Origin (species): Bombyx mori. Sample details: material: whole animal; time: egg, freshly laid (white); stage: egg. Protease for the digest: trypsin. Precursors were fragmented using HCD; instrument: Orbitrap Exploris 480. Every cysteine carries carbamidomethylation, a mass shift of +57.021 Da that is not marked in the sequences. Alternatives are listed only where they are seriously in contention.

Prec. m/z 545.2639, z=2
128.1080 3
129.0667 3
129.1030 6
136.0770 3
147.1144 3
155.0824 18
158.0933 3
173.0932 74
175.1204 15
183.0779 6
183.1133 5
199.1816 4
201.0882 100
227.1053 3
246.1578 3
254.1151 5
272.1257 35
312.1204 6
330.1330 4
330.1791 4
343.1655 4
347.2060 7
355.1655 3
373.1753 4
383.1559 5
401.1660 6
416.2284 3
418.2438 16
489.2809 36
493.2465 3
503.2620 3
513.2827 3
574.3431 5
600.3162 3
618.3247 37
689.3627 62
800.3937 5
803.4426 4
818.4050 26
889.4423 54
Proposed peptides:
- AEAEAEAATAR - 99%
Modified residues: none | Formula: C43H72N14O19 | Cleavages seen: 9 of 10 | Taxon: Bombyx mori | Neutral mass: 1088.513 Da | Residues whose order the peaks leave open: A1-E2
Annotation:
158.0933	y1-17
173.0932	a2
175.1204	y1
183.0779	b2-18
201.0882	b2
246.1578	y2
254.1151	b3-18
272.1257	b3
312.1204	int EAE-18
330.1330	int EAE
330.1791	y3-17
343.1655	int AEAA
347.2060	y3
373.1753	a4
383.1559	b4-18
401.1660	b4
418.2438	y4
489.2809	y5
600.3162	y6-18
618.3247	y6
689.3627	y7
800.3937	y8-18
818.4050	y8
889.4423	y9